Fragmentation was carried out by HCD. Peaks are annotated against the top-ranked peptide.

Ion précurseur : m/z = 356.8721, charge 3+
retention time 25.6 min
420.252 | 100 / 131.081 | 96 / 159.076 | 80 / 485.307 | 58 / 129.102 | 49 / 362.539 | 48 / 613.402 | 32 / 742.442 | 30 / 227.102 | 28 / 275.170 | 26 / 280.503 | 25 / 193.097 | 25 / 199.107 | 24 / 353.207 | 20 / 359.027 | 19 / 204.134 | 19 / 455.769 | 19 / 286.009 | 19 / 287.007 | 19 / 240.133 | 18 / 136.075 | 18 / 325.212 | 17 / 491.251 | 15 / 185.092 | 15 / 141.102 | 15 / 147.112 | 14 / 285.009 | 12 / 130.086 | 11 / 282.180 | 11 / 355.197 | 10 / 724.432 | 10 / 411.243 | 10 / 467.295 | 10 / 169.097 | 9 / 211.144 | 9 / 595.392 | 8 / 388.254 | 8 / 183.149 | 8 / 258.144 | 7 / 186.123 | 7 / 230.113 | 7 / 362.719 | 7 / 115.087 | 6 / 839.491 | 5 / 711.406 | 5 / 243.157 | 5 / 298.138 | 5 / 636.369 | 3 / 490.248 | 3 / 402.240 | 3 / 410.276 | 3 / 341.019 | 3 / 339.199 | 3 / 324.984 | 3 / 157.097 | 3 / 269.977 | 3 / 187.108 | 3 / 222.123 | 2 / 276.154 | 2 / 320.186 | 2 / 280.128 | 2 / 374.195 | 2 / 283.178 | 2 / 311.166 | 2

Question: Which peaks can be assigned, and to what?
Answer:
147.112	y1
204.134	y2
275.170	y3
388.254	y4
485.307	y5
243.157	y5++
613.402	y6
742.442	y7
839.491	y8
420.252	y8++
280.503	y8+++
455.769	y9++
159.076	b2
230.113	b3
129.102	y1-H2O
130.086	y1-NH3
186.123	y2-H2O
187.108	y2-NH3
258.144	y3-NH3
724.432	y7-H2O
362.719	y7-H2O++
411.243	y8-H2O++
131.081	a2
141.102	internal-AP-CO
169.097	internal-AP
183.149	internal-PL-CO
199.107	internal-PE-CO
211.144	internal-PL
227.102	internal-PE
240.133	internal-AAP
280.128	internal-APE-H2O
282.180	internal-PLA
298.138	internal-APE
339.199	internal-PLAG
355.197	internal-PEK
410.276	internal-KPLA
636.369	internal-PEKPLA

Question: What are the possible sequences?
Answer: SAAPEKPLAGK (0.99)